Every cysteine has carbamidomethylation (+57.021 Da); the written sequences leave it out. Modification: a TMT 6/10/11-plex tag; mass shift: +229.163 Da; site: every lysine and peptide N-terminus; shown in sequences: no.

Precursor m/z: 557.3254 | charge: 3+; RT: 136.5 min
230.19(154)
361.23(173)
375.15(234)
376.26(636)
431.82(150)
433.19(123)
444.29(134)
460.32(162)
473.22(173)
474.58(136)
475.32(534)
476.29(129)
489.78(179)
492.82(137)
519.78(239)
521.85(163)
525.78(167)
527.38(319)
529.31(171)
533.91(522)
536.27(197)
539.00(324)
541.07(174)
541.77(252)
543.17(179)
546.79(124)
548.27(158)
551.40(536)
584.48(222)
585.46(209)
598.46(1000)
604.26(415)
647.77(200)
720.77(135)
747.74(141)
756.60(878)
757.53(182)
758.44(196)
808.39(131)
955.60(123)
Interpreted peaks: 375.15 = b4²⁺ | 376.26 = y1 | 431.82 = b5²⁺ | 460.32 = b6²⁺ | 475.32 = y2 | 476.29 = y2 M+1 | 525.78 = y7²⁺ | 533.91 = b7²⁺ | 551.40 = parent-H2O³⁺ | 598.46 = b8²⁺ | 604.26 = y3 | 647.77 = b9²⁺ | 808.39 = y5
Best hit: RFSELGFEVK
P(correct): 0.99
PTMs: only the fixed ones
Elemental formula: C72[13C]8H126N16[15N]2O20
Calculated monoisotopic mass: 1668.9605 Da
Intensity explained: 46%
Bond coverage: 7 of 9

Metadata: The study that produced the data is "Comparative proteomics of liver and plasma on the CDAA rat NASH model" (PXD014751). The sample originates from Rattus norvegicus. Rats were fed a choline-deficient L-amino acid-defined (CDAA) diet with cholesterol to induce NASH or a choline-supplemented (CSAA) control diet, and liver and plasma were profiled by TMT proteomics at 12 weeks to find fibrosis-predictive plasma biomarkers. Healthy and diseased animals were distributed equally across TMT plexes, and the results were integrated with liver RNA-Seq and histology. Conditions of this sample: strain: Han Wistar (RjHan:WI); time: 12 weeks on diet; diet: CDAA and CSAA animals mixed in one TMT plex. The digestion used trypsin. The fragmentation method was CID, and the measurements were made on Orbitrap Fusion Lumos. MS2 resolution: low (0.5 m/z tolerance).